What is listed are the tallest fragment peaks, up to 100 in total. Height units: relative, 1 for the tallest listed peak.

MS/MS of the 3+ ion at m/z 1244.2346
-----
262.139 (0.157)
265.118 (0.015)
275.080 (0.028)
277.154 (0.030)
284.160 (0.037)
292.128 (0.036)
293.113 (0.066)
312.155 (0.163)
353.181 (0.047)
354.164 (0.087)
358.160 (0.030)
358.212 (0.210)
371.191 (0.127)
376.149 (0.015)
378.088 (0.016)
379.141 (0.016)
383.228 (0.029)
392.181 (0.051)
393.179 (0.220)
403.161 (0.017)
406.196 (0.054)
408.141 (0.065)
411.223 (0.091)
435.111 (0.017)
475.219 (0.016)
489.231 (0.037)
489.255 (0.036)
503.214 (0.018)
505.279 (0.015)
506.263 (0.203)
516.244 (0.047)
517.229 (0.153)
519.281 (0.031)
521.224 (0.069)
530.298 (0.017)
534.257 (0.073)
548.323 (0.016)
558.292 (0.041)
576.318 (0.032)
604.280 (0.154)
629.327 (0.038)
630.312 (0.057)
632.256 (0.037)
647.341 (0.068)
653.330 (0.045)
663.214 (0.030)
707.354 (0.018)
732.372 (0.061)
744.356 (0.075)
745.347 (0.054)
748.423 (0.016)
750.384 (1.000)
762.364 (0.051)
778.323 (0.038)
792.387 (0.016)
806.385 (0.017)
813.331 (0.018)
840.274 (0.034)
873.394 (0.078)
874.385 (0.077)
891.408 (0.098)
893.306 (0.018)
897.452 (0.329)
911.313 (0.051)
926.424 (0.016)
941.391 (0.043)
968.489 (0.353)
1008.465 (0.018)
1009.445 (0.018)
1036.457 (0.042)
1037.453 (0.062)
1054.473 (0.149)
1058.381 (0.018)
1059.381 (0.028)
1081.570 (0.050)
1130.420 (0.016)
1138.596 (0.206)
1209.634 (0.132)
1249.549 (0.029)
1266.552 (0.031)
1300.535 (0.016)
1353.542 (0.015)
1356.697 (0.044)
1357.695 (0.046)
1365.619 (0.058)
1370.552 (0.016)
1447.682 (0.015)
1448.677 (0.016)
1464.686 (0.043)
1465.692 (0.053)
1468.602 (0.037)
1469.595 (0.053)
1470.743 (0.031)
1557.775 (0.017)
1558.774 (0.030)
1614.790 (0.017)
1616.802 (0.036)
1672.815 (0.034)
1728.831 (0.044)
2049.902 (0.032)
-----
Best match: QLEYLDEYPDVVFAC[+57.0215]C[+57.0215]GGGSNFAGIAFPFLMDK - 0.99
Modified residues: carbamidomethylation on C15 and carbamidomethylation on C16 | Elemental formula: C170H244N38O51S3 | Error: -0.3 ppm | Intensity explained: 85% | Neutral mass: 3729.682 Da
Annotation: 262.14 -> y2, 265.12 -> internal-EY-CO, 275.08 -> internal-C[+57.0215]GG, 277.15 -> internal-YL, 293.11 -> internal-EY, 312.16 -> internal-PDV, 353.18 -> b3-H2O, 354.16 -> b3-NH3, 358.16 -> internal-LDE, 358.21 -> internal-PFL, 371.19 -> b3, 376.15 -> y3-NH3, 378.09 -> internal-C[+57.0215]C[+57.0215]G, 379.14 -> internal-FAC[+57.0215], 392.18 -> internal-YLD, 393.18 -> y3, 406.20 -> internal-LEY, 408.14 -> internal-DEY, 411.22 -> internal-PDVV, 435.11 -> internal-C[+57.0215]C[+57.0215]GG, 475.22 -> internal-YPDV, 489.23 -> y4-NH3, 489.26 -> internal-PFLM, 505.28 -> internal-FPFL, 506.26 -> y4, 516.24 -> b4-H2O, 517.23 -> b4-NH3, 519.28 -> internal-LEYL, 521.22 -> internal-EYLD, 534.26 -> b4, 558.29 -> internal-PDVVF, 604.28 -> internal-PFLMD, 629.33 -> b5-H2O, 630.31 -> b5-NH3, 647.34 -> b5, 653.33 -> y5, 732.37 -> y6-H2O, 744.36 -> b6-H2O, 750.38 -> y6, 762.36 -> b6, 873.39 -> b7-H2O, 874.39 -> b7-NH3, 891.41 -> b7, 897.45 -> y7, 968.49 -> y8, 1036.46 -> b8-H2O, 1037.45 -> b8-NH3, 1054.47 -> b8, 1081.57 -> y9, 1138.60 -> y10, 1209.63 -> y11, 1266.55 -> b10, 1356.70 -> y12, 1357.70 -> y12 13C, 1365.62 -> b11, 1464.69 -> b12, 1465.69 -> b12 13C, 1470.74 -> y13, 1557.78 -> y14, 1558.77 -> y14 13C, 1614.79 -> y15, 1728.83 -> y17

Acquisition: The sample: organism: SEM1b microbial consortium (Ruminiclostridium thermocellum, Coprothermobacter proteolyticus, Methanothermobacter thermautotrophicus and others); material: cells from culture; medium: spruce cellulose medium; time: 18 h. Proteins were cut into peptides with trypsin. Mass spectrometer: Q Exactive. Fragmentation method: HCD.